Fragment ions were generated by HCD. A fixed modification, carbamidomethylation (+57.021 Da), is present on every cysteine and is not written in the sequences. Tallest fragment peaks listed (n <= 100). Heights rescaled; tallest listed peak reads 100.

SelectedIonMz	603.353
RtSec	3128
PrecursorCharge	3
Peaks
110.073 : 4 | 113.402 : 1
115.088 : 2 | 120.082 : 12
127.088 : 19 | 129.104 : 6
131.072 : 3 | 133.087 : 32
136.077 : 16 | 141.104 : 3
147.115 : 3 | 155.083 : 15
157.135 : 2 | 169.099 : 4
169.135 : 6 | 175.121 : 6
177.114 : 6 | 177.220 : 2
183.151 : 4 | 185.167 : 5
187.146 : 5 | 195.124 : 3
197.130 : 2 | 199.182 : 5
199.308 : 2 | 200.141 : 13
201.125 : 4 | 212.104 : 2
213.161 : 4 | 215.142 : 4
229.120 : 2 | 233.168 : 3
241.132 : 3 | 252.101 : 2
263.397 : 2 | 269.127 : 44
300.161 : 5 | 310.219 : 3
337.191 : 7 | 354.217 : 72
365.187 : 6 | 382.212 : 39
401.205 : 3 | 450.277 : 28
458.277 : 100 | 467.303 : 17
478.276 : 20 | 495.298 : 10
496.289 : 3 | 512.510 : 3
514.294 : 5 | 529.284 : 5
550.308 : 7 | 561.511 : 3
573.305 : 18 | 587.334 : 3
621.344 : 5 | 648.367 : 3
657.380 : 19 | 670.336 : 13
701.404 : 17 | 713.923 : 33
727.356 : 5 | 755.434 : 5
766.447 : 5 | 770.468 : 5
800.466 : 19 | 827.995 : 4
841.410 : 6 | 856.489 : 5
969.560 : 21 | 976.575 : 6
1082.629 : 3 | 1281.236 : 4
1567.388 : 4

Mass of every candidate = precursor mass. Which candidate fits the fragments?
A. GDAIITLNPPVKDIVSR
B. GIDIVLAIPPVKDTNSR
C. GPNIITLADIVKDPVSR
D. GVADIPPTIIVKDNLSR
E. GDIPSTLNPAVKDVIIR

C

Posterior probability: 0.99
Annotation: 127.088 = a2; 155.083 = b2; 169.135 = int(PV-CO); 175.121 = y1; 185.167 = int(IV-CO); 187.146 = int(IT-CO); 197.130 = int(PV); 201.125 = int(DI-CO); 212.104 = int(PN); 213.161 = int(IV); 215.142 = int(IT); 229.120 = int(DI); 241.132 = a3; 252.101 = b3-NH3; 269.127 = b3; 300.161 = int(LAD); 354.217 = a4; 365.187 = b4-NH3; 382.212 = b4; 401.205 = int(TLAD); 458.277 = y4; 467.303 = a5; 478.276 = b5-NH3; 495.298 = b5; 573.305 = y5; 657.380 = y12++; 701.404 = y6; 713.923 = y13++; 770.468 = y14++; 800.466 = y7